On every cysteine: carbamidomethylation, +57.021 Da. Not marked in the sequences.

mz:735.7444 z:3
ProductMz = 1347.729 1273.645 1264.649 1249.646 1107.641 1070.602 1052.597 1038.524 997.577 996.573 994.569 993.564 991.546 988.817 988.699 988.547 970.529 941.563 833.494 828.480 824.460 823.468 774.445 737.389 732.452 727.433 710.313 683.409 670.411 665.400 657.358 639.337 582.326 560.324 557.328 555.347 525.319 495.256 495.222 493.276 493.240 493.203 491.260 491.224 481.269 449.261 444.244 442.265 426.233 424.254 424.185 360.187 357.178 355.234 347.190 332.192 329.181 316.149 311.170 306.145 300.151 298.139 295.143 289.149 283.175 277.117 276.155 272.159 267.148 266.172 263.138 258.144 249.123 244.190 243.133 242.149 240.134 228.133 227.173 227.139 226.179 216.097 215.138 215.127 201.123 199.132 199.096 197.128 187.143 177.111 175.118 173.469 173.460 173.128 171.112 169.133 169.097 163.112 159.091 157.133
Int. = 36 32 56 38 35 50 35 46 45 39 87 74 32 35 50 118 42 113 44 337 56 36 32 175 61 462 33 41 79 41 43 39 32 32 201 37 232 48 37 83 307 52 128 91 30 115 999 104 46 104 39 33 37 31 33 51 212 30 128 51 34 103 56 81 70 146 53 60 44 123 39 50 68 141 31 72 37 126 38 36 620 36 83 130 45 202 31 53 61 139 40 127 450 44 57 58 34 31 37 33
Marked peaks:
| m/z | ion |
|---|---|
| 228.133 | b2 |
| 258.144 | y2-H2O |
| 272.159 | LTG internal |
| 276.155 | y2 |
| 298.139 | PAE internal |
| 306.145 | SAF internal |
| 311.170 | b3-H2O |
| 329.181 | b3 |
| 347.190 | y3 |
| 355.234 | ILQ internal |
| 424.185 | FFE internal |
| 424.254 | b4-H2O |
| 426.233 | y4-H2O |
| 442.265 | b4 |
| 444.244 | y4 |
| 495.222 | AFFE internal |
| 555.347 | b5 |
| 557.328 | y5 |
| 665.400 | b6-H2O |
| 670.411 | y6 |
| 683.409 | b6 |
| 727.433 | y7 |
| 823.468 | b8-H2O |
| 828.480 | y8 |
| 941.563 | y9 |
| 970.529 | b9-H2O |
| 988.547 | b9 |
| 1052.597 | y10-H2O |
| 1070.602 | y10 |
| 1264.649 | b11 |
Interpretation: INTILQSAFFELTGIIPAEK
ID confidence: 99%
Formula: C103H165N23O30 | Precursor mass error: +1.0 ppm | Measured neutral mass: 2204.211 Da

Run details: Proteins were proteolysed with trypsin. Mass spectrometer Orbitrap Fusion, fragmentation HCD.